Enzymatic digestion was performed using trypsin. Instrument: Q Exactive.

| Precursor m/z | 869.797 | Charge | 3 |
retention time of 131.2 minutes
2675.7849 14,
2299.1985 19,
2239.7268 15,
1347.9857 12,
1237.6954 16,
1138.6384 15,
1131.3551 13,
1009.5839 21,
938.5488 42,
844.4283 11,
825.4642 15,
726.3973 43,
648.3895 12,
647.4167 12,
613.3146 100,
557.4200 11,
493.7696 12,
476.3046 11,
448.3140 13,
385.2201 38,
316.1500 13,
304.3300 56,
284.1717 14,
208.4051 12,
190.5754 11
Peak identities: y2 +HK = 284.1717, y3 +T = 385.2201, y5 +PM = 613.3146, y6 +L = 726.3973, y7 +V = 825.4642, y8 +I = 938.5488, y9 +A = 1009.5839, y10 +E = 1138.6384, y11 +V = 1237.6954, b3 +SDI = 316.1500
Suggested sequence: SDIGGLDTQIQELVEAIVLPMTHK (90%)
Mods: none; Explained intensity: 58%; Bonds covered: 10 of 23; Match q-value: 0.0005; Neutral mass: 2606.369 Da; Order not fixed by the main ion series: S1-I3, G4-L13, P20-M21, H23-K24